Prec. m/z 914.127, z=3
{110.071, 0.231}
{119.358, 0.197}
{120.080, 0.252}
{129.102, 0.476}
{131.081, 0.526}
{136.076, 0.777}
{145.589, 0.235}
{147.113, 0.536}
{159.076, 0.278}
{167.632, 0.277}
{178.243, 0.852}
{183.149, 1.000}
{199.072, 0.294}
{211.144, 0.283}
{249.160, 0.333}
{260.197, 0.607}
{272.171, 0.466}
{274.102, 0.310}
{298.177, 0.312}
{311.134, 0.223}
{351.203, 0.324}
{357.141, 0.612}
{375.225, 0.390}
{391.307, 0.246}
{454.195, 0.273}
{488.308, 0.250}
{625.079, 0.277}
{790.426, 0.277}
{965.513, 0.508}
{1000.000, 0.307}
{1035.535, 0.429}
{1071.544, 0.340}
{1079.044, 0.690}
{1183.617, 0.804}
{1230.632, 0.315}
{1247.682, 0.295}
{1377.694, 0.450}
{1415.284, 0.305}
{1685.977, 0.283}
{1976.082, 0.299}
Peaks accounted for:
147.113	y1
260.197	y2
375.225	y3
488.308	y4
965.513	y8
1230.632	y10
1377.694	y11
1183.617	y21^2
274.102	b3
129.102	y1-18
199.072	b2-18
357.141	b4-18
454.195	b5-18
131.081	int. GT-28
159.076	int. GT
183.149	int. PL-28
211.144	int. PL
298.177	int. PLS
110.071	immonium H
120.080	immonium F
136.076	immonium Y
ID: ESGTPLSAYSGILSFHQSGWFIDLK (prob. 90%)
Elemental formula: C127H186N30O38; Cleavages seen: 9 of 24; Order not shown by the fragments: E1-G3, P5-S14, H16-Q17, S18-F21

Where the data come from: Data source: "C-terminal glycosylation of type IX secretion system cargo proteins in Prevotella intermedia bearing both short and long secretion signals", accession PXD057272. The sample derives from Prevotella intermedia ATCC 25611 = DSM 20706. Sample details: strain: ATCC 25611; medium: brain-heart infusion and tryptic soy broth with hemin, vitamin K and cysteine; time: 24 h growth. Proteolytic enzyme: trypsin. What were the spectra measured on? Orbitrap Fusion Lumos.